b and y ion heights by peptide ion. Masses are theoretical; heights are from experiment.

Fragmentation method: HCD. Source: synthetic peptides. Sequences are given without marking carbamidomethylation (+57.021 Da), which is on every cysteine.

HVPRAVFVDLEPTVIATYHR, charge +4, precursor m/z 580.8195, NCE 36
175.119=51%[y1]  237.135=70%[b2]
312.178=19%[y2]  404.235=7%[b7++]
453.769=14%[b8++]  475.241=17%[y3]
511.283=75%[b9++]  567.825=46%[b10++]
576.289=54%[y4]  632.346=73%[b11++]
647.326=100%[y5]  680.872=10%[b12++]
731.396=16%[b13++]  760.410=82%[y6]
807.462=10%[b7]  859.478=25%[y7]
906.531=14%[b8]  960.526=12%[y8]
1021.558=47%[b9]  1057.579=9%[y9]
1263.684=35%[b11]

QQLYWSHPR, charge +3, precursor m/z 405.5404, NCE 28
175.119=15%[y1]  205.119=12%[y3++]
248.635=13%[y4++]  257.124=4%[b2]
272.172=67%[y2]  341.675=37%[y5++]
370.208=2%[b3]  409.231=35%[y3]
423.206=42%[y6++]  472.225=1%[b7++]
479.748=13%[y7++]  496.263=100%[y4]
533.272=1%[b4]  682.342=55%[y5]
845.405=12%[y6]

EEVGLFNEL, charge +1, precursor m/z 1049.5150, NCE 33
259.092=100%[b2]  261.145=8%[y2]
358.161=26%[b3]  375.187=22%[y3]
415.182=65%[b4]  522.256=10%[y4]
528.266=39%[b5]  675.335=11%[b6]

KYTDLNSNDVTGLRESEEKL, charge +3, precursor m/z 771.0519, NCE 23
132.102=11%[y1]  260.197=27%[y2]
292.166=16%[b2]  389.239=29%[y3]
393.213=5%[b3]  508.240=20%[b4]
526.238=14%[b9++]  621.324=18%[b5]
626.296=6%[b11++]  630.843=26%[y11++]
735.367=7%[b6]  788.894=10%[y14++]
789.400=13%[b14++]  822.399=6%[b7]
845.916=26%[y15++]  853.921=8%[b15++]
897.437=7%[b16++]  902.458=34%[y16++]
959.971=19%[y17++]  961.958=70%[b17++]
1010.495=69%[y18++]  1026.479=100%[b18++]
1051.469=25%[b9]  1090.527=16%[b19++]
1092.027=83%[y19++]

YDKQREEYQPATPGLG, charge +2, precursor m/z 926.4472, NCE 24
189.123=2%[y2]  246.145=2%[y3]
343.198=100%[y4]  444.245=16%[y5]
612.335=37%[y7]  620.783=5%[b9++]
704.828=9%[b11++]  740.394=5%[y8]
755.352=42%[b12++]  787.402=6%[y14++]
803.878=2%[b13++]  820.395=2%[b6]
832.389=9%[b14++]  888.931=25%[b15++]
949.437=3%[b7]  1112.501=6%[b8]
1240.559=53%[b9]  1408.649=13%[b11]
1509.697=47%[b12]

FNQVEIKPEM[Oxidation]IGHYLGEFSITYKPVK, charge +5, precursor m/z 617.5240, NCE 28
147.113=30%[y1]  262.119=75%[b2]
343.234=28%[y3]  368.224=16%[y6++]
390.177=36%[b3]  424.766=24%[y7++]
468.282=12%[y8++]  471.329=12%[y4]
489.246=13%[b4]  541.816=8%[y9++]
561.303=16%[y14+++]  568.280=9%[b14+++]
580.310=9%[y15+++]  618.005=20%[y16+++]
634.392=32%[y5]  634.848=14%[y11++]
691.390=22%[y12++]  731.372=19%[b6]
735.440=100%[y6]  742.382=72%[y19+++]
772.922=16%[y13++]  785.080=19%[y20+++]
817.407=12%[b21+++]  848.524=19%[y7]
869.962=20%[y15++]  935.556=16%[y8]
1001.491=10%[b17++]

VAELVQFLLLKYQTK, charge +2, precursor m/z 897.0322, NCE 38
147.113=6%[y1]  171.113=70%[b2]
248.160=15%[y2]  300.155=100%[b3]
376.219=8%[y3]  413.239=41%[b4]
503.818=1%[y8++]  512.308=6%[b5]
539.282=35%[y4]  577.353=2%[y9++]
640.366=3%[b6]  641.382=2%[y10++]
667.377=34%[y5]  690.916=1%[y11++]
780.461=24%[y6]  787.435=4%[b7]
893.545=19%[y7]  900.519=2%[b8]
1006.630=17%[y8]  1013.603=1%[b9]
1153.698=15%[y9]  1281.757=11%[y10]
1380.825=7%[y11]  1493.909=1%[y12]
1622.952=1%[y13]

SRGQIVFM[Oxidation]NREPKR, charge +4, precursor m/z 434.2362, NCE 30
175.119=16%[y1]  200.637=5%[y3++]
215.114=4%[b4++]  244.140=2%[b2]
271.656=2%[b5++]  301.162=3%[b3]
303.214=1%[y2]  321.190=1%[b6++]
343.209=3%[y5++]  365.191=4%[y8+++]
398.213=3%[y9+++]  400.230=2%[y6++]
429.220=69%[b4]  473.748=12%[y7++]
529.309=2%[y4]  542.305=52%[b5]
547.282=100%[y8++]  596.816=40%[y9++]
603.314=1%[b10++]  641.373=4%[b6]
653.358=4%[y10++]  667.835=1%[b11++]
685.410=1%[y5]

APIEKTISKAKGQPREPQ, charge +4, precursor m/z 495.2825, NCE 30
147.076=7%[y1]  169.097=19%[b2]
244.129=10%[y2]  282.181=2%[b3]
313.666=5%[y5++]  409.226=5%[y11+++]
411.224=2%[b4]  446.921=2%[y12+++]
470.254=5%[y8++]  480.604=5%[y13+++]
484.792=3%[b9++]  505.773=10%[y9++]
523.302=15%[y14+++]  529.273=1%[y4]
535.986=1%[b15+++]  539.319=2%[b5]
566.316=36%[y15+++]  569.820=8%[y10++]
579.000=6%[b16+++]  604.011=100%[y16+++]
611.351=6%[b17+++]  613.336=36%[y11++]
626.326=29%[y5]  636.362=77%[y17+++]
640.366=2%[b6]  669.878=11%[y12++]
676.898=2%[b13++]  720.402=21%[y13++]
754.384=1%[y6]  784.449=16%[y14++]
811.406=10%[y7]  848.971=10%[y15++]
905.513=1%[y16++]  939.501=2%[y8]
1010.538=2%[y9]

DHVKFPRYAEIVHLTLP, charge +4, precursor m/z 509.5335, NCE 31
116.071=100%[y1]  253.093=19%[b2]
352.162=8%[b3]  531.616=38%[b13+++]
569.311=5%[b14+++]  602.993=21%[b15+++]
622.315=4%[b10++]  640.700=4%[y16+++]
678.857=10%[b11++]  728.391=34%[b12++]
796.920=8%[b13++]